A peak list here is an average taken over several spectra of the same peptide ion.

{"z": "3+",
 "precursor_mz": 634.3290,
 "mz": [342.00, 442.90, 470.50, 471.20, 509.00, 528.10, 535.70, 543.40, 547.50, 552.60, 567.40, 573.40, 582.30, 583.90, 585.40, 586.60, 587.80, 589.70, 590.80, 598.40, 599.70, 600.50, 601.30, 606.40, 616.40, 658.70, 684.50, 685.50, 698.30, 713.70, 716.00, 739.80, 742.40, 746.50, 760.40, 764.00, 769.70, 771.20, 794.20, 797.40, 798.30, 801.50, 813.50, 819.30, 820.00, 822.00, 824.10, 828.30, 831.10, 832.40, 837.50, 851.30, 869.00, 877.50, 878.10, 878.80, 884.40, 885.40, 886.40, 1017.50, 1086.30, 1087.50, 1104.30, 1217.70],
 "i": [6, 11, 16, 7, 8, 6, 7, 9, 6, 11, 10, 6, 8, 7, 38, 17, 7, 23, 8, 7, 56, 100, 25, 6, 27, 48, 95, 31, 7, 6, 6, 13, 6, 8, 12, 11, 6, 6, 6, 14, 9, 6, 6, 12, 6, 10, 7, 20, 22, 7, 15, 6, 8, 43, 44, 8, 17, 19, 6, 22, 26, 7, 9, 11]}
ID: IDELEC(cam)AWSLVDPLLK - 0.99
Mods: carbamidomethylation on C6; Molecular formula: C86H137N19O27S; Calculated monoisotopic mass: 1899.9652 Da; Explained intensity: 52%; Cleavages seen: 8 of 15; Protein match: Glucose-6-phosphate 1-dehydrogenase (zwf1, O00091); Residues: 435-450; Organism: Schizosaccharomyces pombe; Order not fixed by the main ion series: I1-L4, E5-C6, A7-W8, P13-L15
Matched peaks: 470.50 y4 | 585.40 y5 | 684.50 y6 | 797.40 y7 | 884.40 y8 | 442.90 y8 2+ | 716.00 y12 2+ | 471.20 b4 | 760.40 b6 | 1017.50 b8 | 552.60 b9 2+ | 1217.70 b10 | 658.70 b11 2+ | 878.10 b15 2+ | 567.40 y5-H2O | 582.30 b5-H2O | 742.40 b6-H2O | 813.50 b7-H2O | 869.00 b15-H2O 2+ | 600.50 b5 or b10-H2O 2+ | 586.60 y5 M+1 | 685.50 y6 M+1 | 798.30 y7 M+1

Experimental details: The sample under study is from Schizosaccharomyces pombe. Fragmentation: CID. Fragments were measured at unit resolution, so match them within 0.5 m/z.